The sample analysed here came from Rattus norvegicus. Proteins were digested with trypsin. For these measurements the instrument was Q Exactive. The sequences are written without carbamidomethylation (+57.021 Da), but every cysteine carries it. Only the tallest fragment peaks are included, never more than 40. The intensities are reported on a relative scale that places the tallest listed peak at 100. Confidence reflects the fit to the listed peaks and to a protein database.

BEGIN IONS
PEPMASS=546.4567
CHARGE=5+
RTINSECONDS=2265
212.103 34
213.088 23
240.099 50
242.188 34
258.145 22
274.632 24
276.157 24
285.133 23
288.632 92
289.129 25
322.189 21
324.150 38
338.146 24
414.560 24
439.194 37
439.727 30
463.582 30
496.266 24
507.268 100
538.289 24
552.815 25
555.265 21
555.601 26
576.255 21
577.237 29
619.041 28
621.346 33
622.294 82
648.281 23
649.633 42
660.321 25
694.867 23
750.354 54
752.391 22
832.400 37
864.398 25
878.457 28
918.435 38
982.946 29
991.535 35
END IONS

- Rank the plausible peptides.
  QQAEHAVEGDCDFHILKQDGQFR [very high, 99%]

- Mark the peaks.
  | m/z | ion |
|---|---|
| 322.189 | y2 |
| 507.268 | y4 |
| 622.294 | y5 |
| 750.354 | y6 |
| 878.457 | y7 |
| 439.727 | y7^2 |
| 991.535 | y8 |
| 496.266 | y8^2 |
| 552.815 | y9^2 |
| 621.346 | y10^2 |
| 414.560 | y10^3 |
| 694.867 | y11^2 |
| 463.582 | y11^3 |
| 752.391 | y12^2 |
| 832.400 | y13^2 |
| 555.265 | y13^3 |
| 918.435 | y15^2 |
| 982.946 | y16^2 |
| 240.099 | b2-NH3 |
| 439.194 | b4-H2O |
| 576.255 | b5-H2O |
| 577.237 | b5-NH3 |
| 288.632 | b5-H2O^2 |
| 648.281 | b6-NH3 |
| 324.150 | b6-H2O^2 |
| 242.188 | internal LK |
| 285.133 | internal FH |
| 338.146 | internal AEH |
| 555.601 | y13^3 M+1 |

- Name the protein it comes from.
  Alpha-2-HS-glycoprotein (Ahsg, P24090), residues 104 to 126.

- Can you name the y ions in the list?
  y2, y4, y5, y6, y7, y8, y9, y10, y11, y12, y13, y15 and y16.

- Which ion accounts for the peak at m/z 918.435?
  Ion: y15^2. m/z: 918.435. Corresponds to the last 15 residues (GDCDFHILKQDGQFR), charge 2+.